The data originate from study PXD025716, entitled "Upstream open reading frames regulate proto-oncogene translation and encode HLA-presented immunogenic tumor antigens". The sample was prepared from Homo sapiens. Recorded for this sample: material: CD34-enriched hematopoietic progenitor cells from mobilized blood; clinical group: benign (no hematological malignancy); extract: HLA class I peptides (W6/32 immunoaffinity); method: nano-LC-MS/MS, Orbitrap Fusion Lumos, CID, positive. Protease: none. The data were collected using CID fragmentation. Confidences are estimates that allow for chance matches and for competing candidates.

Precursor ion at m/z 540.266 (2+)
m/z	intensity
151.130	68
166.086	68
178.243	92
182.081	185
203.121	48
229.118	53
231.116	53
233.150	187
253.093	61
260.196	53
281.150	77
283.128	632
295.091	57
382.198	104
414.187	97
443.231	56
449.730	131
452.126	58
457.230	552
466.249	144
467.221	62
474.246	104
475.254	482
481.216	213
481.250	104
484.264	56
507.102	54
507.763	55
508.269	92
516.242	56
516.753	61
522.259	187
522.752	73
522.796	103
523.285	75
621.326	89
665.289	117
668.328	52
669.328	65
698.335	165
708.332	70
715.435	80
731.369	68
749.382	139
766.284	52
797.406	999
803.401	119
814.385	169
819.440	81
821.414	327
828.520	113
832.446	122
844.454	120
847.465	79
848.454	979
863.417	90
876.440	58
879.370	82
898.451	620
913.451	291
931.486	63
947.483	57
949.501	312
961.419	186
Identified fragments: y1 +Y 182.081 | y2 +T 283.128 | y3 +V 382.198 | b7 698.335 | b8 +V 797.406 | b9 +T 898.451 | y8-H2O 863.417
Ranking:
1) TPPDSSLVTY 0.80